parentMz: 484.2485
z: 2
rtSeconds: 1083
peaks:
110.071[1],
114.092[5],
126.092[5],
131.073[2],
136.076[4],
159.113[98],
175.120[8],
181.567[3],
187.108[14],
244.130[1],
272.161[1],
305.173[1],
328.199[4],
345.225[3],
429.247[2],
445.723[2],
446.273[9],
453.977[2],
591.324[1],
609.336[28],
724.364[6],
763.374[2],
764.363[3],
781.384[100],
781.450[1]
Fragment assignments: [(175.120, "y1 +R"), (345.225, "y2 +K(+42.01)"), (446.273, "y3 +T"), (609.336, "y4 +Y"), (305.173, "y4(2+)"), (724.364, "y5 +D"), (781.384, "y6 +G"), (187.108, "b2 +SV"), (244.130, "b3 +G"), (328.199, "y2-NH3"), (429.247, "y3-NH3"), (591.324, "y4-H2O"), (763.374, "y6-H2O"), (764.363, "y6-NH3"), (159.113, "a2"), (272.161, "internal TK(+42.01)"), (126.092, "Imm-K(ac)-NH3"), (136.076, "Imm-Y")]
Putative peptide: SVGDYTK(+42.01)R (99%)
Elemental formula: C41H66N12O15 | Precursor error: +5.6 ppm | Intensity explained: 95% | Backbone bonds with an ion: 6 of 7 | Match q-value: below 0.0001

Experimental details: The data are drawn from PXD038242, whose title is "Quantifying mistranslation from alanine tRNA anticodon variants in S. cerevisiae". The sample derives from Saccharomyces cerevisiae. Recorded for this sample: material: cells; medium: medium lacking leucine and uracil. Digested with trypsin. Peptides were fragmented with HCD and the spectra were recorded on Orbitrap Eclipse.